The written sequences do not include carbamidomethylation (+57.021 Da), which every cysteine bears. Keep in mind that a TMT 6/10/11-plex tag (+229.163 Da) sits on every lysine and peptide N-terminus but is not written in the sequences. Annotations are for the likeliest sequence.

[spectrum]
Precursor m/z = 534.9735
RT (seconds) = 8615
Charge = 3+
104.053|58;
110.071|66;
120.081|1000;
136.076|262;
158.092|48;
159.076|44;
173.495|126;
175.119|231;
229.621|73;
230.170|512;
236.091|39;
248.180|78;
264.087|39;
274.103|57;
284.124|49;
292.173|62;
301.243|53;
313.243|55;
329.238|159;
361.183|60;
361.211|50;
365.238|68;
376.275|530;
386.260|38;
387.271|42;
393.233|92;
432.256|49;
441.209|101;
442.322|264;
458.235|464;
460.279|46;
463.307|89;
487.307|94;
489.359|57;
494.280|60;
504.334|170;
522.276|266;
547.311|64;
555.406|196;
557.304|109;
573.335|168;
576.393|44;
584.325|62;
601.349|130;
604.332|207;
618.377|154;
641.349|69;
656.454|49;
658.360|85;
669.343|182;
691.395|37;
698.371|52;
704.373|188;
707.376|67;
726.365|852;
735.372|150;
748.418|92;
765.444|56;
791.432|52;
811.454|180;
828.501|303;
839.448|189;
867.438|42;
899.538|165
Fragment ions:
- y1, 175.119
- y3, 361.183
- y4, 458.235
- y4++, 229.621
- y5, 557.304
- y6, 704.373
- b1, 329.238
- b2, 442.322
- b3, 555.406
- b4, 656.454
- b6, 828.501
- b7, 899.538
- y1-NH3, 158.092
- y4-NH3, 441.209
- a1, 301.243
- TGD internal, 274.103
- PGE internal, 284.124
- imm. F, 120.081
- cleaved tag, 230.170
Candidates:
- VIITGDAFVPGER (99%)
PTMs: only the fixed ones | Molecular formula: C70[13C]4H120N17[15N]O21 | Share of listed intensity explained: 43% | Observed mass: 1601.899 Da | Order not fixed by the main ion series: G5-D6, G11-E12
Probably co-isolated: YEFGIFNQK (3+), giving y1 376.275, y2 504.334, b2 522.276, y3 618.377, b3 669.343, b4 726.365, y4 765.444, b5 839.448

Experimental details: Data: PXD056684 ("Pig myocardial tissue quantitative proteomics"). The sample was obtained from Sus scrofa domesticus. Sample conditions: strain: Large White; material: myocardial tissue. Proteins were digested with trypsin. MS instrument: Orbitrap Fusion | fragmentation: HCD.